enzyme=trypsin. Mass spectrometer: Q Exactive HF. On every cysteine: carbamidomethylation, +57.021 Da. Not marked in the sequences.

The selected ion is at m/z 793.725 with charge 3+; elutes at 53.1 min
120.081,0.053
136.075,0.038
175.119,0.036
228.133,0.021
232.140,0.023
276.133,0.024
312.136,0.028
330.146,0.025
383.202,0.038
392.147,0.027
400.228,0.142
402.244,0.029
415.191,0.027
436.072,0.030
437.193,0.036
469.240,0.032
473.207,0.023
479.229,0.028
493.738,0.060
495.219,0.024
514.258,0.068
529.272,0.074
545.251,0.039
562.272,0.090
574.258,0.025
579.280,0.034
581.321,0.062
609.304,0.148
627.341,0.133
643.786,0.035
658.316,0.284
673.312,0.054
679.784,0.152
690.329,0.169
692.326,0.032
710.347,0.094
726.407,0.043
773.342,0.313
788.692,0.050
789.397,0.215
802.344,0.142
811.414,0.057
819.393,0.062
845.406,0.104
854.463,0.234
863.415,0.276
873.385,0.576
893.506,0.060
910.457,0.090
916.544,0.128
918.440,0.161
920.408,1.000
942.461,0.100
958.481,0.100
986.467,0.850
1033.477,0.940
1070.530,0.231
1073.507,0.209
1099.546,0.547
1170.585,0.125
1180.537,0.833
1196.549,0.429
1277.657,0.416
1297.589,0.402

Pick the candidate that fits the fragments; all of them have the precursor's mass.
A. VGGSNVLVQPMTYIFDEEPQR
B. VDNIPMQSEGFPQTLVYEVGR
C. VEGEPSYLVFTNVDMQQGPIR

The answer is A.

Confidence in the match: confident
Annotation: {"y1": 175.119, "y3": 400.228, "y4": 529.272, "y5": 658.316, "y6": 773.342, "y7": 920.408, "y8": 1033.477, "y9": 1196.549, "y10": 1297.589, "b5": 415.191, "b6": 514.258, "b7": 627.341, "b8": 726.407, "b9": 854.463, "y3-NH3": 383.202, "int(PMT-H2O)": 312.136, "int(PMT)": 330.146, "immonium F": 120.081, "immonium Y": 136.075}